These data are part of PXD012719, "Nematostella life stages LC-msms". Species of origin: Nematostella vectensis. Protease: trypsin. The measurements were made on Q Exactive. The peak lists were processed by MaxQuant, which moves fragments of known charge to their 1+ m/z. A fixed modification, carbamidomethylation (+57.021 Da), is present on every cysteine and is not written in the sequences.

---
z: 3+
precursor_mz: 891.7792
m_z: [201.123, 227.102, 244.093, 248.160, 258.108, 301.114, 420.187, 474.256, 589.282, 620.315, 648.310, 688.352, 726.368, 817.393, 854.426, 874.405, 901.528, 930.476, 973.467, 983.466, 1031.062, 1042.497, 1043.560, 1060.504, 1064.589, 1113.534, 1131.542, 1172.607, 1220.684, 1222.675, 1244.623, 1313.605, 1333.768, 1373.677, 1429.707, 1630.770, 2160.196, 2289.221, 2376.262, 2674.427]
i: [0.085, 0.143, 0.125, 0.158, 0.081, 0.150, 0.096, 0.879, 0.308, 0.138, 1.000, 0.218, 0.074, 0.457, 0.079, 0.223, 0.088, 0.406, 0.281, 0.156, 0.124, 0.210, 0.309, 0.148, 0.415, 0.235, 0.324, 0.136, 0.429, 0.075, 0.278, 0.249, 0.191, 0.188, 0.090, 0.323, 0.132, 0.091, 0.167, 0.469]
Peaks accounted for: 248.160 = y2 | 474.256 = y4 | 589.282 = y5 | 688.352 = y6 | 817.393 = y7 | 930.476 = y8 | 1043.560 = y9 | 1172.607 = y10 | 1429.707 = y12 | 648.310 = b5 | 874.405 = b7 | 973.467 = b8 | 1060.504 = b9 | 1131.542 = b10 | 1244.623 = b11 | 1373.677 = b12 | 1630.770 = b14 | 1042.497 = b9-H2O | 1113.534 = b10-H2O | 620.315 = a5 | 227.102 = internal-PE | 258.108 = internal-EQ
Call: RDNYVPEVSALEQELIEVDPETK
Assignment confidence: 99%
Lower-ranked matches: n/a
PTMs: none
Monoisotopic mass: 2672.3181 Da
Bonds covered: 15 of 22
Source protein: Small ribosomal subunit protein eS17 (NEMVEDRAFT_v1g192160, A7SPQ4)
Organism: Nematostella vectensis